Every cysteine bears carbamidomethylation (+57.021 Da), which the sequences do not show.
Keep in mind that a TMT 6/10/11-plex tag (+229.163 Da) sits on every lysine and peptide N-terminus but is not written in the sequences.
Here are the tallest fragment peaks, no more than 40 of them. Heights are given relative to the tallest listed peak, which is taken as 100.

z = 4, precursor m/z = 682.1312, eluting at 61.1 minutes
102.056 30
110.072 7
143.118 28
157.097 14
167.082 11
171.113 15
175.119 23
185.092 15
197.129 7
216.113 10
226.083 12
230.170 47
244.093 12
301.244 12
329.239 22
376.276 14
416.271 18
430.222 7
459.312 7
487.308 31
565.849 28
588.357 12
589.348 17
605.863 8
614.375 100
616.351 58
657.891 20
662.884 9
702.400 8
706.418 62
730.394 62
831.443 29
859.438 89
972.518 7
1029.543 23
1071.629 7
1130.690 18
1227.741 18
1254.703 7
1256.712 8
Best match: VSAENEIGIGDPSPPSKPVFAR (confidence 99%)
Modifications: only the fixed ones
Molecular formula: C116[13C]8H199N29[15N]2O37
Mass error: +3.8 ppm
Precursor neutral mass: 2724.496 Da
Fragment annotation: 102.056 [E immonium]; 143.118 [int. IG-28]; 157.097 [int. PS-28]; 167.082 [int. PS-18]; 171.113 [int. IG]; 175.119 [y1]; 185.092 [int. PS]; 197.129 [int. PV]; 226.083 [int. EN-18]; 230.170 [whole tag]; 244.093 [int. EN]; 301.244 [a1]; 329.239 [b1]; 416.271 [b2]; 459.312 [a3]; 487.308 [b3]; 565.849 [y8^2]; 588.357 [a4]; 589.348 [y5]; 605.863 [y9-17^2]; 614.375 [y9^2]; 616.351 [b4]; 657.891 [y10^2]; 702.400 [a5]; 706.418 [y11^2]; 730.394 [b5]; 831.443 [a6]; 859.438 [b6]; 972.518 [b7]; 1029.543 [b8]; 1130.690 [y8]; 1227.741 [y9]

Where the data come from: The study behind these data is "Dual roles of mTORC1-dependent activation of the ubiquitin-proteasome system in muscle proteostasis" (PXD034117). This sample is of Mus musculus origin. Sample conditions: material: skeletal muscle. Peptides were generated by digestion with trypsin. The mass spectrometer was Q Exactive HF.